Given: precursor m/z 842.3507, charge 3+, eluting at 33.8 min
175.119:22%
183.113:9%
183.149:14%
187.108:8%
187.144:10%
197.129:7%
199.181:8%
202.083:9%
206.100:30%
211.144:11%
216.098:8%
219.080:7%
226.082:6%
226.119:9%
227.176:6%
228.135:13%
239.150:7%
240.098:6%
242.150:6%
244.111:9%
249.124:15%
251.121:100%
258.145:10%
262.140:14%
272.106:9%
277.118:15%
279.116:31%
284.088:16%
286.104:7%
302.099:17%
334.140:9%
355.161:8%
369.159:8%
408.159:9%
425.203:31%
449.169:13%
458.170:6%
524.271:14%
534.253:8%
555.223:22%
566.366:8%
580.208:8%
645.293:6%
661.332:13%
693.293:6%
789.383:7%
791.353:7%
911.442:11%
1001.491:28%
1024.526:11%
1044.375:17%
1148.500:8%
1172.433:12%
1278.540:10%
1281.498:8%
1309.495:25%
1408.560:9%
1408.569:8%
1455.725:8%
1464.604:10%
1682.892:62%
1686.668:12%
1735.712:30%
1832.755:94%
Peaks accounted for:
262.140	y2
425.203	y3
524.271	y4
661.332	y5
789.383	y6
1278.540	y10
1464.604	y12
1735.712	y14
1832.755	y15
279.116	b2
408.159	b3
580.208	b5
693.293	b6
251.121	a2
284.088	int EGD-H2O
302.099	int EGD
334.140	int FEG
369.159	int PPC(pam)
449.169	int FEGD
458.170	int PC(pam)AD
555.223	int PPC(pam)AD
Match: MFEGDLPPC(pam)ADMNEDQHVYDK - 0.70; or anything else - 0.30

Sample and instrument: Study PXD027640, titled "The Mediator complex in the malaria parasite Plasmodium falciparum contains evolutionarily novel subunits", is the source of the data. The biological material was derived from Plasmodium falciparum 3D7. Conditions of this sample: strain: 3D7; genotype: PfMed31 HA-tagged; treatment: bait: PfMed31-HA. Proteolysis: trypsin. For these measurements the instrument was Q Exactive.